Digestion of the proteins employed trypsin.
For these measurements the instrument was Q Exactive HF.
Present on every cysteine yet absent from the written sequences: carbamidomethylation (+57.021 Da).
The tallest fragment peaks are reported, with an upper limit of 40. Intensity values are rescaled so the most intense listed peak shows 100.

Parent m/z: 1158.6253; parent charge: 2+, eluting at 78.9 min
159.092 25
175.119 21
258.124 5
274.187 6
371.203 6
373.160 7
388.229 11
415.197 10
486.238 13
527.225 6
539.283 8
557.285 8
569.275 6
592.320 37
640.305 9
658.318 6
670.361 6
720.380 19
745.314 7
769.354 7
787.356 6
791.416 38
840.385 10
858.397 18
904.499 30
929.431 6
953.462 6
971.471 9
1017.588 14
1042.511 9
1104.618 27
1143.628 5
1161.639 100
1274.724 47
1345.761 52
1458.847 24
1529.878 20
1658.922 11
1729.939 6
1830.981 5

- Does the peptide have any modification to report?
  None to report.

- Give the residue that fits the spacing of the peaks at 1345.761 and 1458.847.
  The residue mass of leucine or isoleucine (L/I) is 113.084, which matches the gap of 113.086.

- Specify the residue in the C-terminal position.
  Arginine (R).

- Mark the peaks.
  W immonium: 159.092
y1+: 175.119
int WA: 258.124
y2+: 274.187
y3-NH3+: 371.203
y3+: 388.229
b3+: 415.197
b4+: 486.238
b5-H2O+: 569.275
y5+: 592.320
b6-H2O+: 640.305
b6+: 658.318
y6+: 720.380
b7-H2O+: 769.354
b7+: 787.356
y7+: 791.416
b8-H2O+: 840.385
b8+: 858.397
y8+: 904.499
b9-H2O+: 953.462
b9+: 971.471
y9+: 1017.588
b10+: 1042.511
y10+: 1104.618
y11-H2O+: 1143.628
y11+: 1161.639
y12+: 1274.724
y13+: 1345.761
y14+: 1458.847
y15+: 1529.878
y16+: 1658.922
y17+: 1729.939

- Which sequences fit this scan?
  LDWATAEALALGSLLAQGFNVR
Estimated confidence: 0.99
Other possibilities: -

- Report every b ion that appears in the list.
  b3, b4, b6, b7, b8, b9 and b10.

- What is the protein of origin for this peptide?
  2-oxoadipate dehydrogenase complex component E1 (DHTKD1, Q96HY7), residues 569 to 590.

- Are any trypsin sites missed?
  Count: 0.